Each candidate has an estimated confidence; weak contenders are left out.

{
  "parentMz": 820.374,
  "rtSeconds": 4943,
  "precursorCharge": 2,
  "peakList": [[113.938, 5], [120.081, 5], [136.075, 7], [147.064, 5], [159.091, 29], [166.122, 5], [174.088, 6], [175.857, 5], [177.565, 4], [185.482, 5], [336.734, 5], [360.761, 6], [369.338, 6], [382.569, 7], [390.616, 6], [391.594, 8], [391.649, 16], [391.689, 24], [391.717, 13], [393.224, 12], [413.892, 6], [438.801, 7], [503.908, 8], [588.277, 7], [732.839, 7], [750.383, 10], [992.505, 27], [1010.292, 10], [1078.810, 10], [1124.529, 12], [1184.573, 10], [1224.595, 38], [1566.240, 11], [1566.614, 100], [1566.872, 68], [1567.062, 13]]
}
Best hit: DNWTMLEELDFAR
Conf.: fairly high
Modifications: none | Monoisotopic mass: 1638.7348 Da | Source protein: Eukaryotic translation initiation factor 3 subunit D (A0A5K4F2J9) | Location: 207-219 | Organism: Schistosoma mansoni | Precursor neutral mass: 1638.733 Da | Order not fixed by the main ion series: D1-W3, T4-M5, L6-E7, E8-D10, F11-R13
What each peak is: 120.081: immonium F; 159.091: immonium W; 393.224: y3; 750.383: y6; 992.505: y8; 1224.595: y10

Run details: The biological material was derived from Schistosoma mansoni. Conditions of this sample: material: esophageal fragment of adult worm; time: adult, 45 days after mouse infection. enzyme=trypsin. Acquisition instrument: Q Exactive HF.